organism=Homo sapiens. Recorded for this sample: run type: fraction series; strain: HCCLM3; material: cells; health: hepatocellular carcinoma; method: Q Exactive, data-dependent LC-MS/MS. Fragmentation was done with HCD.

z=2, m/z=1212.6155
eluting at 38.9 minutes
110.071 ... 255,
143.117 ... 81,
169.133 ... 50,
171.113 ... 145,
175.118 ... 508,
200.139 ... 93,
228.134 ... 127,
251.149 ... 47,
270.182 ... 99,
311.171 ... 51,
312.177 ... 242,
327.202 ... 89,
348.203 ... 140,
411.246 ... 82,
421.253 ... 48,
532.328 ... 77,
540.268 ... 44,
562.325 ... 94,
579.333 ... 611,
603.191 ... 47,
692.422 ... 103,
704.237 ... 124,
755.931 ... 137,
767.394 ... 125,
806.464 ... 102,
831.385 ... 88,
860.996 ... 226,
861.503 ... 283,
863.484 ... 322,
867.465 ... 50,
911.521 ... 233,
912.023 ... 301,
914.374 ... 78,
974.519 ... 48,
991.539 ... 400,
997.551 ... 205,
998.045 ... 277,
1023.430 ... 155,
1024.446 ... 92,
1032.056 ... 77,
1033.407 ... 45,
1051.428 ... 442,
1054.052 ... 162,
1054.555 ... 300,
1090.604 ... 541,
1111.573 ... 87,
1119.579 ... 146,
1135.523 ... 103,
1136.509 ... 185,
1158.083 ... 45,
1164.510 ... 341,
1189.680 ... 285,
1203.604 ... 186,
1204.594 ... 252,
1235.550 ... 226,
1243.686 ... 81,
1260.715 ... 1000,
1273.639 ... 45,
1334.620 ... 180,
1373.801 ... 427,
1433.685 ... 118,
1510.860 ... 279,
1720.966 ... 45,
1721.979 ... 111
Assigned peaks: {"175.118": "y1", "312.177": "y2", "411.246": "y3", "579.333": "y5", "692.422": "y6", "806.464": "y7", "863.484": "y8", "991.539": "y9", "1090.604": "y10", "1189.680": "y11", "1260.715": "y12", "1373.801": "y13", "1510.860": "y14", "755.931": "y14++", "860.996": "y16++", "911.521": "y17++", "997.551": "y19++", "1119.579": "y21++", "603.191": "b6", "704.237": "b7", "914.374": "b9", "1051.428": "b10", "1164.510": "b11", "1235.550": "b12", "1334.620": "b13", "1433.685": "b14", "974.519": "y9-NH3", "1243.686": "y12-NH3", "1033.407": "b10-H2O", "1023.430": "a10", "1203.604": "parent-H2O++", "143.117": "internal AV-CO", "171.113": "internal AV", "200.139": "internal VQ-CO", "228.134": "internal VQ", "251.149": "internal LH", "270.182": "internal AVV", "327.202": "internal VVQ", "348.203": "internal PLH", "421.253": "internal HIAV", "110.071": "Imm-H", "861.503": "y16++ iso1", "912.023": "y17++ iso1", "998.045": "y19++ iso1"}
Assignment: ADEDGDTPLHIAVVQGNLPAVHR
Confidence: secure
Mods: none
Precursor error: -1.2 ppm
Intensity explained: 83%
Protein match: B-cell lymphoma 3 protein (BCL3, P20749)
Protein positions: 131-153
Taxon: Homo sapiens
Neutral mass: 2423.216 Da